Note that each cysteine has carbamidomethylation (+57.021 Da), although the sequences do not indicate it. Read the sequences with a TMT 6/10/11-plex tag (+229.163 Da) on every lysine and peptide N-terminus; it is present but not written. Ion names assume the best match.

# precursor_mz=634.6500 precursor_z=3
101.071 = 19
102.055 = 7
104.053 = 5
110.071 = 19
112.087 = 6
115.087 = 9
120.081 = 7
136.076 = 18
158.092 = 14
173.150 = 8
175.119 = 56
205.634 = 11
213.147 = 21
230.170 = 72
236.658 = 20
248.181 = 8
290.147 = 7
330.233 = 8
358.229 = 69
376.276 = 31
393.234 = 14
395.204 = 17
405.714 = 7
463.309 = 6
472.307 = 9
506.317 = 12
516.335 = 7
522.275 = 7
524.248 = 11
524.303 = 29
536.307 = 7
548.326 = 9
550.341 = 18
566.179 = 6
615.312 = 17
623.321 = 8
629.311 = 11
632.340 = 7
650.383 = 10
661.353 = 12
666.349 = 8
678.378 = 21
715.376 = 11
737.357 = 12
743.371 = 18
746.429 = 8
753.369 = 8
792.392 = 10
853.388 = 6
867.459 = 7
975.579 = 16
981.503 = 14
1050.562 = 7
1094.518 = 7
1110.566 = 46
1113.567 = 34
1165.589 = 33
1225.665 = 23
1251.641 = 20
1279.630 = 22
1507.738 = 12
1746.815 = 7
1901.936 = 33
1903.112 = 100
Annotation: 101.071: Q immonium, 102.055: E immonium, 104.053: M immonium, 112.087: R-NH3 immonium, 136.076: Y immonium, 158.092: y(1)-NH3, 175.119: y(1), 230.170: cleaved tag, 395.204: y(3), 524.248: y(4), 650.383: a(3), 661.353: b(3)-NH3, 678.378: b(3), 737.357: y(6), 792.392: b(4)-NH3, 1050.562: b(6), 1165.589: b(7), 1251.641: a(8), 1279.630: b(8), 1507.738: b(10), 1901.936: prec
Proposed peptides: {"RYEMLQDNVEGYR": "99%"}
Modified residues: only the fixed ones; Chemical formula: C79[13C]4H129N22[15N]O26S; Monoisotopic mass: 1900.9304 Da; Precursor error: -1.2 ppm; Intensity explained: 37%; Protein's organism: Homo sapiens; Residues the ladder does not order: R1-E3, M4-Q6, G11-Y12

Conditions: Sample origin: Homo sapiens. Sample conditions: material: esophageal biopsy; multiplexed: Barrett's esophagus, paired adjacent normal and non-Barrett's control biopsies. Proteins were proteolysed with trypsin. MS used: Q Exactive HF-X. Fragment peaks have been charge-reduced to 1+ wherever their charge could be determined.